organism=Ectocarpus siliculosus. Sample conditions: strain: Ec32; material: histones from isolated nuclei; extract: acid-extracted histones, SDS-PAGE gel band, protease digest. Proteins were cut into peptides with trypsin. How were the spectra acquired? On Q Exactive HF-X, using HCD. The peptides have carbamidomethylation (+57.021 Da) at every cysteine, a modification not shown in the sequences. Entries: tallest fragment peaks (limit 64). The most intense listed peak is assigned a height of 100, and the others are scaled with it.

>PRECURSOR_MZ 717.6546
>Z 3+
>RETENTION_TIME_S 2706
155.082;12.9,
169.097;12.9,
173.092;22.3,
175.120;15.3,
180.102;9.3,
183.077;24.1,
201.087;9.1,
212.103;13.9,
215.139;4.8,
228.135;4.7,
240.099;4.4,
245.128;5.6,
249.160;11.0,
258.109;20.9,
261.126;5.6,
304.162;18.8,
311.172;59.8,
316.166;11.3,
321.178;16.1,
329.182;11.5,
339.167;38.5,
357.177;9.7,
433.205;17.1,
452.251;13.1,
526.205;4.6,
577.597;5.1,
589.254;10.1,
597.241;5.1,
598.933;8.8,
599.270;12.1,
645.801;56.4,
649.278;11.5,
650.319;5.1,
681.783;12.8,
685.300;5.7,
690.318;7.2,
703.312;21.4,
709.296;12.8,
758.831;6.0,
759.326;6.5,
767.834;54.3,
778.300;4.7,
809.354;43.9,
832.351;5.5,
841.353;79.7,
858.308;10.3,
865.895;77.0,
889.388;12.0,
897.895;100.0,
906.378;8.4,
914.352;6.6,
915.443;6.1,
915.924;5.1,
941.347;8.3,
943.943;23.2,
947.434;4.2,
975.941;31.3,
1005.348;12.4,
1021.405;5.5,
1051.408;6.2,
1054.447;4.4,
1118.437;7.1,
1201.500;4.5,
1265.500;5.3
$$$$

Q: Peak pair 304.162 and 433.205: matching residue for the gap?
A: Peak-to-peak difference 129.043; matches glutamate (E), residue mass 129.043.

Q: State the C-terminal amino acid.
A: Arginine, i.e. R.

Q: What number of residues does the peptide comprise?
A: It has 18 residues.

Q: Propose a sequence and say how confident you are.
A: EAGVLM[Oxidation]EDLRDQETDEER, 0.99

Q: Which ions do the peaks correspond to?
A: 173.092: a2 | 175.120: y1 | 183.077: b2-H2O | 201.087: b2 | 228.135: int AGV | 240.099: b3-H2O | 258.109: b3 | 261.126: int LM[Oxidation] | 304.162: y2 | 329.182: a4 | 339.167: b4-H2O | 357.177: b4 | 433.205: y3 | 452.251: b5-H2O | 589.254: y9++ | 645.801: y10++ | 649.278: y5 | 703.312: y11++ | 758.831: y12-H2O++ | 759.326: y12-NH3++ | 767.834: y12++ | 809.354: y13-CH4SO++ | 832.351: y13-H2O++ | 841.353: y13++ | 865.895: y14-CH4SO++ | 889.388: y14-NH3++ | 897.895: y14++ | 906.378: y7 | 943.943: y16-CH4SO++ | 947.434: y15++ | 975.941: y16++ | 1021.405: y8

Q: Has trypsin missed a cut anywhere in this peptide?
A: Yes: after R10 (1 in all).

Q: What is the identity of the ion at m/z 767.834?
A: The signal at m/z 767.834 corresponds to y12++, namely the last 12 residues (EDLRDQETDEER), charge 2+.

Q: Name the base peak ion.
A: Peak m/z 897.895 -> y14++: the last 14 residues (LMEDLRDQETDEER), charge 2+.

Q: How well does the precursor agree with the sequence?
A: The theoretical m/z is 717.6551, which gives an error of -0.6 ppm.